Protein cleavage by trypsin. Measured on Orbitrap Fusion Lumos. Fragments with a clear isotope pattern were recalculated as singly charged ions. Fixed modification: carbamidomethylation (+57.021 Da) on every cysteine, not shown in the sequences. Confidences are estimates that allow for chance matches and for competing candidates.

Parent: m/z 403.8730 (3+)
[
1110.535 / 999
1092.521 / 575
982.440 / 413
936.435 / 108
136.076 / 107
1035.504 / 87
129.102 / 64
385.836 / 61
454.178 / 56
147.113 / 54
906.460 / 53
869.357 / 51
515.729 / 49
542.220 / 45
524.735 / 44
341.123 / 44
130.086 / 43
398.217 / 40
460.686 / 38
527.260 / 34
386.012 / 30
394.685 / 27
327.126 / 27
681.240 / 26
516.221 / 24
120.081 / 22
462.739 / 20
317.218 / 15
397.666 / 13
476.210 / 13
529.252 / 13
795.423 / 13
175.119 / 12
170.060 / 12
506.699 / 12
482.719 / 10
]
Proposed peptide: VGEEVEIVGIK with a calcium ion in place of two protons (+37.947 Da); the site is not settled
Assignment confidence: fairly high
Measured neutral mass: 1208.597 Da
Assigned peaks: y1 = 147.113; y3 = 317.218; y7 = 795.423; y7++ = 398.217; y8++ = 462.739; y9++ = 527.260; y10 = 1110.535; b6 = 681.240; y1-NH3 = 130.086; y8-H2O = 906.460; y9-H2O = 1035.504; y10-H2O = 1092.521; a2 = 129.102